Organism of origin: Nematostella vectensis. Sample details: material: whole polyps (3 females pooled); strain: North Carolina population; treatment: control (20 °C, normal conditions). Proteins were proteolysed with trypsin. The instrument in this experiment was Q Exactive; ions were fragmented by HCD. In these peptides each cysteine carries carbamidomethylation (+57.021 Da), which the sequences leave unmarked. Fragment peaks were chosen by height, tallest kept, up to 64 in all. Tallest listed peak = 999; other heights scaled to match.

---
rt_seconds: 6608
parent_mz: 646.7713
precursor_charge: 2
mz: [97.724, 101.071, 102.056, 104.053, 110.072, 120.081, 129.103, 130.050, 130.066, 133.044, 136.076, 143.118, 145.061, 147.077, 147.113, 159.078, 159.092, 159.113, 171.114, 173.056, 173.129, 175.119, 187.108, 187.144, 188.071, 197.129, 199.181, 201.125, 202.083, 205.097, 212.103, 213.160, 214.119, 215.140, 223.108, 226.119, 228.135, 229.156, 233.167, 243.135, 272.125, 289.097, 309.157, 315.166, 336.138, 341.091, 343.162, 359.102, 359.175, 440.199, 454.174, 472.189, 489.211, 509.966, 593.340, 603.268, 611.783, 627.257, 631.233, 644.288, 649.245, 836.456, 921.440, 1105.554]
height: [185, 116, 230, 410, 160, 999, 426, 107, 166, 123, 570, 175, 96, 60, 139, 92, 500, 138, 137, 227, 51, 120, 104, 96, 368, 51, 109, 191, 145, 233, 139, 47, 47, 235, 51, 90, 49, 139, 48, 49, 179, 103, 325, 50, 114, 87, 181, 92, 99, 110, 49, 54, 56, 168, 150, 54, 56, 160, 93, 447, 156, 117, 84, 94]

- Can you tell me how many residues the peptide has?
  10 residues.

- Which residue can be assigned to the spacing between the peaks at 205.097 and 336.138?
  The gap amounts to 131.041; the matching residue is methionine (M) at residue mass 131.040.

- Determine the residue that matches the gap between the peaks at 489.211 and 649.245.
  The residue mass of cysteine (C) with carbamidomethylation is 160.031, which matches the gap of 160.034.

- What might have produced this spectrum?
  QCSLCPPNMW
How sure: 0.99

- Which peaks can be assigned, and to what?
  205.097 (y1); 336.138 (y2); 644.288 (y5); 289.097 (b2); 489.211 (b4); 649.245 (b5); 627.257 (y5-NH3); 359.102 (b3-NH3); 472.189 (b4-NH3); 631.233 (b5-H2O); 101.071 (a1); 309.157 (internal-PPN); 440.199 (internal-PPNM); 104.053 (immonium M); 133.044 (immonium C(cam)); 159.092 (immonium W)

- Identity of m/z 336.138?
  m/z 336.138 = y2; the last 2 residues (MW), charge 1+.

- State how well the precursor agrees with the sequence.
  Referenced to the computed m/z of 646.7647, the error is +10.3 ppm.